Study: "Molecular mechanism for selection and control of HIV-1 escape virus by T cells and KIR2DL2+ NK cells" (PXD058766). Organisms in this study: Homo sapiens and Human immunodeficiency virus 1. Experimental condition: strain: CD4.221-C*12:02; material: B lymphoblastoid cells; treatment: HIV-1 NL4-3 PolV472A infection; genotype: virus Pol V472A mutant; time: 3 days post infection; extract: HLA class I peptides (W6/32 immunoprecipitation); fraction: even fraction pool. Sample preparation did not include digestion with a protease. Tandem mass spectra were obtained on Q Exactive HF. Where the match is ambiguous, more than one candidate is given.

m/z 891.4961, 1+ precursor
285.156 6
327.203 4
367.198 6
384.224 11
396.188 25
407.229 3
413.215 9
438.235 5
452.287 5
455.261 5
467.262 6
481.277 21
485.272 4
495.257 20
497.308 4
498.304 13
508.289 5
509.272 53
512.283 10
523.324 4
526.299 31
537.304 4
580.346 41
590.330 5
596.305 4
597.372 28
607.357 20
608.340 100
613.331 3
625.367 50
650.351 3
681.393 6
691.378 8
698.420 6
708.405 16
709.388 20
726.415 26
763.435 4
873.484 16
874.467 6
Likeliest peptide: AGIGNLVTF [0.80] or QIGNIVFT [0.20]
Different peptides fit this precursor.
Peak assignments, taking the likeliest candidate: 650.351 y6, 763.435 y7, 413.215 b5, 526.299 b6, 625.367 b7, 726.415 b8, 396.188 b5-NH3, 508.289 b6-H2O, 509.272 b6-NH3, 607.357 b7-H2O, 608.340 b7-NH3, 708.405 b8-H2O, 709.388 b8-NH3, 498.304 a6, 597.372 a7, 698.420 a8, 873.484 precursor-H2O, 874.467 precursor-NH3, 285.156 internal IGN, 327.203 internal NLV, 384.224 internal GNLV